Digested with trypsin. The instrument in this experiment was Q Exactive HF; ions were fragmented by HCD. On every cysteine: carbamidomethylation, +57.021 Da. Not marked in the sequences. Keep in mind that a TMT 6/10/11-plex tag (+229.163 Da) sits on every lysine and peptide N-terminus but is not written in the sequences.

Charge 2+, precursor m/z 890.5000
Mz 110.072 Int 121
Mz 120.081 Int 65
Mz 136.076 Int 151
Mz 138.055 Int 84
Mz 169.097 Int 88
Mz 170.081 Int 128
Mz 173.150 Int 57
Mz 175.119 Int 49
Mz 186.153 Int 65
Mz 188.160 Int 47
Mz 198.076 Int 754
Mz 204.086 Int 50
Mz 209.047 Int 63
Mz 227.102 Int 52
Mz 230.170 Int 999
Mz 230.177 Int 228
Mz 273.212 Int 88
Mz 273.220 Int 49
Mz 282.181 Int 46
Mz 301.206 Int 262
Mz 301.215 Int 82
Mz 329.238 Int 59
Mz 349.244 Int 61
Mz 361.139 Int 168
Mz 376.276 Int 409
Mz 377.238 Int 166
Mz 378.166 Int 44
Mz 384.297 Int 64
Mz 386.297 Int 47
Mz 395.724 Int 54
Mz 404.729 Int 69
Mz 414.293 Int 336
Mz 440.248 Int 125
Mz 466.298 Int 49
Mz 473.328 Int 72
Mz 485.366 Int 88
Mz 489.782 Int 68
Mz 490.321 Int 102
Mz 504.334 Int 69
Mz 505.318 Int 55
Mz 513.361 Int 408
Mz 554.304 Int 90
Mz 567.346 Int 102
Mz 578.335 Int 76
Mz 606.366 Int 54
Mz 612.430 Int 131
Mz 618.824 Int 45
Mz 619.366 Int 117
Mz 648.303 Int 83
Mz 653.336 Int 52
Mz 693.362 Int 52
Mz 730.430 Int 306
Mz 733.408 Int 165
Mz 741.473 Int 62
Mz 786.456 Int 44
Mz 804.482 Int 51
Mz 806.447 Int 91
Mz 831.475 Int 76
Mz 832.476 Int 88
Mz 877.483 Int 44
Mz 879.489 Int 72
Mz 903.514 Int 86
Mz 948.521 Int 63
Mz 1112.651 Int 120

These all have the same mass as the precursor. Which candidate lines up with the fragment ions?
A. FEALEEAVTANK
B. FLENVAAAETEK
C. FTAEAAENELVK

Choose B, FLENVAAAETEK. Totals of matched b and y ions: 3 for A, 12 for B and 2 for C.

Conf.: 99%
Fragment ions: 376.276 y1, 505.318 y2, 606.366 y3, 806.447 y5, 877.483 y6, 948.521 y7, 377.238 b1, 490.321 b2, 619.366 b3, 733.408 b4, 832.476 b5, 903.514 b6, 349.244 a1, 804.482 a5, 120.081 Imm-F, 230.170 intact tag